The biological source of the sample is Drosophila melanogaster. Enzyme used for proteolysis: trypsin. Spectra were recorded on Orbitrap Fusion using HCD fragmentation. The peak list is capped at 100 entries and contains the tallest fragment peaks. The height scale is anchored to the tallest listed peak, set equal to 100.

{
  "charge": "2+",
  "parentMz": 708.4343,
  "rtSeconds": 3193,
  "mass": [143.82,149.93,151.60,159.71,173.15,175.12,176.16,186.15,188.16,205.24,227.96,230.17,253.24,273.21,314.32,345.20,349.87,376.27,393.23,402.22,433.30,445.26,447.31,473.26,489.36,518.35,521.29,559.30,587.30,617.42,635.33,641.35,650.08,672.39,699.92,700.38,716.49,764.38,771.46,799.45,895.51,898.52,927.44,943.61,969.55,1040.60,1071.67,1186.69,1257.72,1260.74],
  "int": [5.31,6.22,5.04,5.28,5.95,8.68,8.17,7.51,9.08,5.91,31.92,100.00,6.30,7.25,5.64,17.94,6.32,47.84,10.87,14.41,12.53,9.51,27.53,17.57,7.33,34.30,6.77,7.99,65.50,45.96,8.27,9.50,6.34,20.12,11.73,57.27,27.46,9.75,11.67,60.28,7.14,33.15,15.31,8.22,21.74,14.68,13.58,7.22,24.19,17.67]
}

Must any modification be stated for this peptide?
Yes. Modification list: a TMT 6/10/11-plex tag on the N-terminus and a TMT 6/10/11-plex tag on K10.

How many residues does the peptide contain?
Residues: 10.

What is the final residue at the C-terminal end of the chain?
K = lysine.

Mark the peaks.
230.17 [cleaved tag]; 345.20 [b1]; 376.27 [y1]; 402.22 [b2]; 445.26 [a3]; 447.31 [y2]; 473.26 [b3]; 518.35 [y3]; 559.30 [a4]; 587.30 [b4]; 617.42 [y4]; 672.39 [a5]; 699.92 [prec-NH3^2]; 700.38 [b5]; 716.49 [y5]; 771.46 [a6]; 799.45 [b6]; 898.52 [b7]; 943.61 [y7]; 969.55 [b8]; 1040.60 [b9]; 1071.67 [y9]

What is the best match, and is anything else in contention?
(+229.16)-DGANIVVAAK(+229.16), almost certain, 99%

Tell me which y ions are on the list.
y1, y2, y3, y4, y5, y7 and y9.